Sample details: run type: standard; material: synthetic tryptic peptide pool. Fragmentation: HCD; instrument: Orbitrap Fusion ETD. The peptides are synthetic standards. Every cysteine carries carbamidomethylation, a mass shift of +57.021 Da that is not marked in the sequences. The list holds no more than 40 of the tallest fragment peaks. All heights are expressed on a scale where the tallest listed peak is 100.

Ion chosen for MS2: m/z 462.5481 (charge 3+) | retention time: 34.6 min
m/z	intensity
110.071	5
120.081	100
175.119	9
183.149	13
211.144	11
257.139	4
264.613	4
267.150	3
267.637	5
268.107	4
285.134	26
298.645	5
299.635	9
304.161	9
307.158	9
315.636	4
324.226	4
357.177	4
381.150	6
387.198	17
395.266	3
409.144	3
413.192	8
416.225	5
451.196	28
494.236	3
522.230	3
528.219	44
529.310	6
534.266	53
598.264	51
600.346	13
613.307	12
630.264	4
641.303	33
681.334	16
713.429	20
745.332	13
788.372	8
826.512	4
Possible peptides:
  FHQDLFFM[Oxidation]ER - near certain
Chemical formula: C64H88N16O17S | Precursor error: -0.7 ppm | Explained intensity: 80% | Bond coverage: 8 of 9 | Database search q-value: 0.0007
Peaks accounted for:
Imm-H	110.071
Imm-F	120.081
y1+	175.119
a2+	257.139
b4++	264.613
y4-CH4SO++	267.637
b2+	285.134
y4++	299.635
y2+	304.161
int(QDL)	357.177
int(HQD)	381.150
y3-CH4SO+	387.198
b3+	413.192
y3+	451.196
int(HQDL)	494.236
b4+	528.219
y4-CH4SO+	534.266
y4+	598.264
a5+	613.307
b5+	641.303
y5-CH4SO+	681.334
y5+	745.332
b6+	788.372